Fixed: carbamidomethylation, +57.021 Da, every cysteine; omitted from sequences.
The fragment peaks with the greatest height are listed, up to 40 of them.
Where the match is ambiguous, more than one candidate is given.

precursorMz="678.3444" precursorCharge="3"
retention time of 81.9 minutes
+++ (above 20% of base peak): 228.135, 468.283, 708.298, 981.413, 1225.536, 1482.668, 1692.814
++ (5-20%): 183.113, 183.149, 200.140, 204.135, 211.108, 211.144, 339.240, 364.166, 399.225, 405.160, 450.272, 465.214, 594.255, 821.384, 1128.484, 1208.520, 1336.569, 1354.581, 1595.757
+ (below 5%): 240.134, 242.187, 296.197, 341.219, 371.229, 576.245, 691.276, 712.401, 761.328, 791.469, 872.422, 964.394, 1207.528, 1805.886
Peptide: LNIPLKEPFCLNETCGK
How sure: 99%
Alternative assignments: none
Bonds covered: 14 of 16
Neutral mass: 2032.011 Da
Assigned peaks:
y2	204.135
y3	364.166
y4	465.214
y5	594.255
y6	708.298
y7	821.384
y8	981.413
y9	1128.484
y10	1225.536
y11	1354.581
y12	1482.668
y13	1595.757
y14	1692.814
y15	1805.886
b2	228.135
b3	341.219
y5-H2O	576.245
y6-NH3	691.276
y8-NH3	964.394
y10-H2O	1207.528
y10-NH3	1208.520
y11-H2O	1336.569
b2-NH3	211.108
b7-NH3	791.469
a2	200.140
internal-IP-CO	183.149
internal-IP	211.144
internal-LK	242.187
internal-PLK	339.240
internal-LKE	371.229
internal-PFC	405.160
internal-PLKE	468.283
internal-PLKEPF	712.401
internal-PFCLNE	761.328

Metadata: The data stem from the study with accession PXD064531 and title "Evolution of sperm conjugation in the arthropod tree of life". The study traces how sperm conjugation evolved across arthropods and uses comparative proteomics of spermatostyles (sperm conjugate structures) from true bugs to test for molecular convergence with beetles. Spermatostyles pooled from several males were prepared in two replicate samples per species, each split into four gel slices. Experimental condition: organism: Cuerna striata; material: spermatostyles (pooled from several males); extract: SDS-PAGE gel slice, in-gel tryptic digest; fraction: gel slice 2. Protease: trypsin. What were the spectra measured on? Orbitrap Fusion Lumos.